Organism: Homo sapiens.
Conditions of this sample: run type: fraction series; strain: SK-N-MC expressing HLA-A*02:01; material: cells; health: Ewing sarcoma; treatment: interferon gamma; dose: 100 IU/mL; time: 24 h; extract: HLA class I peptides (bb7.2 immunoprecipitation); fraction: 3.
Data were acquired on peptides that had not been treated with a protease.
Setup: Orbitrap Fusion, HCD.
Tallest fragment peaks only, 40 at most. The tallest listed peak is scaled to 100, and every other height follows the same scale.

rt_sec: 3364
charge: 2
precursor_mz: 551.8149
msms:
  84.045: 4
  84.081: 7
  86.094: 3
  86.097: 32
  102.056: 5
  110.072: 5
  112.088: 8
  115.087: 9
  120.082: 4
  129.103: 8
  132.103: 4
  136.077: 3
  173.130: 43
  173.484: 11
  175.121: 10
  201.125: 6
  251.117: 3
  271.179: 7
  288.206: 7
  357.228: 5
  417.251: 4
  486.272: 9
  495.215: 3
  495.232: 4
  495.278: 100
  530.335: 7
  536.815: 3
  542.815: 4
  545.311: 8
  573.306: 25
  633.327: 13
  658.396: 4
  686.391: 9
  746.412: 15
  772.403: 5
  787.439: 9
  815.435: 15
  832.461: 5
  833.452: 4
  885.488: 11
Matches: {"SLRSEIERL": 0.99}
Modifications: none; Chemical formula: C46H83N15O16; Calculated mass: 1101.6142 Da; Precursor error: +0.9 ppm; Protein match: Desmoplakin (DSP, P15924); Protein positions: 1894-1902; Taxon: Homo sapiens; Observed mass: 1101.615 Da
Interpreted peaks: 84.045 imm. E-H2O; 86.097 imm. L/I; 102.056 imm. E; 112.088 imm. R-NH3; 132.103 y1; 173.130 a2; 201.125 b2; 271.179 y2-NH3; 288.206 y2; 357.228 b3; 417.251 y3; 486.272 b8++; 530.335 y4; 542.815 prec-H2O++; 545.311 a5; 573.306 b5; 658.396 a6; 686.391 b6; 746.412 y6; 787.439 a7; 815.435 b7; 885.488 y7-NH3